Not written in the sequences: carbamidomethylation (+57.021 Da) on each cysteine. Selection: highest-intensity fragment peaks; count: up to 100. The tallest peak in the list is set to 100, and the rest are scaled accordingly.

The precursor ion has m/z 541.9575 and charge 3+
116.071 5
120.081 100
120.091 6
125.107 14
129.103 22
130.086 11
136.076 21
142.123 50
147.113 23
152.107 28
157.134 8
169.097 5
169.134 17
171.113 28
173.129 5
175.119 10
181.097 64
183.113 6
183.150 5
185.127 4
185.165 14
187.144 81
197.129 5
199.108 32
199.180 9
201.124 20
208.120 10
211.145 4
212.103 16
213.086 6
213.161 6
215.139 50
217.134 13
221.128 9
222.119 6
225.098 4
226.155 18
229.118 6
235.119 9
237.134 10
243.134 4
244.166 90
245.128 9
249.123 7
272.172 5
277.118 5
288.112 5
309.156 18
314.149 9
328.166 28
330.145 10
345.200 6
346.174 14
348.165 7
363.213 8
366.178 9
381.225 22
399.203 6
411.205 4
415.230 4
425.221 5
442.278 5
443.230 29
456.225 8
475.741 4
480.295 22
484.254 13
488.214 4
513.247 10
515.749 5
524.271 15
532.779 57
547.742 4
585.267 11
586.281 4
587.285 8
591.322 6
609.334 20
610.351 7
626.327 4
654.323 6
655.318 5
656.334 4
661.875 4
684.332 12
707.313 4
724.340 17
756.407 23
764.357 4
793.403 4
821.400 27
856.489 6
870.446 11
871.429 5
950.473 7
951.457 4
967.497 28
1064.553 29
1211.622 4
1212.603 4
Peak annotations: y1 (147.113); y2 (244.166); y3 (381.225); y4 (480.295); y5 (609.334); y6 (756.407); y7 (870.446); y8 (967.497); y8 2+ (484.254); y9 (1064.553); y9 2+ (532.779); y10 (1211.622); b2 (215.139); y1-H2O (129.103); y1-NH3 (130.086); y2-H2O (226.155); y3-H2O (363.213); y5-H2O (591.322); y8-NH3 (950.473); y8-NH3 2+ (475.741); y9-NH3 2+ (524.271); b2-H2O (197.129); a2 (187.144); internal TP-CO (171.113); internal TP-H2O (181.097); internal TP (199.108); internal EV-CO (201.124); internal PN (212.103); internal FP-CO (217.134); internal TF-CO (221.128); internal EV (229.118); internal HP (235.119); internal VH (237.134); internal FP (245.128); internal TF (249.123); internal FE (277.118); internal PPN (309.156); internal PTF-H2O (328.166); internal PTF (346.174); internal EVH-H2O (348.165); internal EVH (366.178); internal PTFP (443.230); internal FPPN (456.225); internal PNFE (488.214); internal FEVH (513.247); internal PPNFE (585.267); internal PNFEV (587.285); internal PTFPPN (654.323); internal PPNFEV (684.332); internal PNFEVH (724.340); F immonium (120.081)
Ranking:
1) LTPTFPPNFEVHPK (confidence 99%)
Mods: none
Formula: C78H114N18O20
Calculated monoisotopic mass: 1622.8457 Da
Precursor error: +3.1 ppm
Explained intensity: 73%
Organism: Caenorhabditis elegans
Measured neutral mass: 1622.851 Da
Residues whose order the peaks leave open: L1-T2, P3-T4

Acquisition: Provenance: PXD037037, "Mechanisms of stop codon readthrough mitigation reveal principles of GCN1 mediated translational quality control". Species in the dataset: Caenorhabditis elegans and Homo sapiens. Proteolysis was carried out with trypsin. Peptides were fragmented with HCD and the spectra were recorded on Q Exactive HF.